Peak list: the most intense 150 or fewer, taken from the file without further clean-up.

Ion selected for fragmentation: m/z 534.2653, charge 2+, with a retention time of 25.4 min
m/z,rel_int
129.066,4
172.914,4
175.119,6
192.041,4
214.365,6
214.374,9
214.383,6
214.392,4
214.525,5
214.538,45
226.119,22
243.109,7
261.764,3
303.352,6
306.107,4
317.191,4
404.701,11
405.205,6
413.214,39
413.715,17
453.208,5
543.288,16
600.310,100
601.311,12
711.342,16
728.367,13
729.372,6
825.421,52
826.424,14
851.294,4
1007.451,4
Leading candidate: AGNPQGPEAAR
Certainty: confident
Other contenders: none
Modifications: none
Theoretical neutral mass: 1066.5156 Da
Precursor mass error: +0.4 ppm
Matched intensity: 76%
Bond coverage: 7 of 10
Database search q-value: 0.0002
Protein match: Cytochrome c-552/4 domain-containing protein (NAMH_1280, B9L5N5)
Residues: 366-376
Peak identities:
129.066	b2
175.119	y1
226.119	internal PQ
243.109	b3
317.191	y3
404.701	y8-NH3++
405.205	y8-NH3++ iso1
413.214	y8++
413.715	y8++ iso1
543.288	y5
600.310	y6
601.311	y6 iso1
711.342	y7-NH3
728.367	y7
729.372	y7 iso1
825.421	y8
826.424	y8 iso1

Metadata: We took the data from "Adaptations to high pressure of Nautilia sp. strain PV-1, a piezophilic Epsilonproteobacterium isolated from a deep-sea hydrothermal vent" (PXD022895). The analysed material came from Nautilia sp. PV-1. Conditions of this sample: strain: PV-1; material: cells; genome: NZ_CP026530. The proteins were cleaved with trypsin. Spectrometer: Q Exactive HF.